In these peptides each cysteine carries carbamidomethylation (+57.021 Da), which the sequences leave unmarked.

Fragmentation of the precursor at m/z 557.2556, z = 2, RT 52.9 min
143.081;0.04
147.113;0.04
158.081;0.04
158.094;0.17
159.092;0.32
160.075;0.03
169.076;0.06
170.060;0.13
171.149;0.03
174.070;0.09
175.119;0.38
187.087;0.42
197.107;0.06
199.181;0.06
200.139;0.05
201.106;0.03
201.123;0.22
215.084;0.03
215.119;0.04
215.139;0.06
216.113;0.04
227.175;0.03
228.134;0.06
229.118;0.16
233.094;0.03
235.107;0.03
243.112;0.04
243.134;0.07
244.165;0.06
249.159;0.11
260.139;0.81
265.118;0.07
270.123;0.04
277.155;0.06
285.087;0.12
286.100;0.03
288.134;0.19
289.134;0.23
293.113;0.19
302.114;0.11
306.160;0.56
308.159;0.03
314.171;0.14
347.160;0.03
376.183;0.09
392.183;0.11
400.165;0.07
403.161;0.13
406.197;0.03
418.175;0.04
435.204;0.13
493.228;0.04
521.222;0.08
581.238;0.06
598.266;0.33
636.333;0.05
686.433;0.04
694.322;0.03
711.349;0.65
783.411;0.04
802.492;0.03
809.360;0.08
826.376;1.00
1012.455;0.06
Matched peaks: 175.119: y1; 306.160: y2; 435.204: y3; 598.266: y4; 711.349: y5; 826.376: y6; 1012.455: y7; 288.134: b2; 403.161: b3; 158.094: y1-NH3; 289.134: y2-NH3; 418.175: y3-NH3; 581.238: y4-NH3; 694.322: y5-NH3; 270.123: b2-H2O; 260.139: a2; 201.123: int(DL-CO); 229.118: int(DL); 249.159: int(LY-CO); 265.118: int(YE-CO); 277.155: int(LY); 293.113: int(YE); 302.114: int(WD); 392.183: int(DLY); 406.197: int(LYE); 521.222: int(DLYE); 159.092: imm W
What it could be:
1. TWDLYEMR, probability 99%
Modifications: none
Molecular formula: C50H72N12O15S
Calculated mass: 1112.4961 Da
Error: +0.5 ppm
Bond coverage: 7 of 7
Organism: Madurella mycetomatis

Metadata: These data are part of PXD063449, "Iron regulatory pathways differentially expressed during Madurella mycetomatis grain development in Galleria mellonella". The specimen is from Madurella mycetomatis. Proteolysis was carried out with trypsin. Mass spectrometer Q Exactive, fragmentation HCD.